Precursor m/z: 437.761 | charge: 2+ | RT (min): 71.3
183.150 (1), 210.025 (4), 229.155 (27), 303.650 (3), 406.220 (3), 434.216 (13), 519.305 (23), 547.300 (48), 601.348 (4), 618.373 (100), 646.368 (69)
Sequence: RNYIVPI
Confidence: strong
Modified residues: none; Calculated monoisotopic mass: 873.5072 Da; Bonds covered: 3 of 6; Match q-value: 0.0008; Neutral mass: 873.507 Da; Cleavage: one end was not made by the enzyme; Order taken from the database: R1-Y3, P6-I7
Explained peaks:
* 618.373 = a(5)
* 646.368 = b(5)
* 547.300 = b(4)
* 229.155 = y(2)
* 519.305 = a(4)
* 434.216 = b(3)
* 406.220 = a(3)

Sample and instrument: Organism: Homo sapiens. Recorded for this sample: clinical group: ovarian cancer metastasis; extract: ECM enrichment, urea solubilization, trypsin digest. Proteins were digested with trypsin. Run on Q Exactive.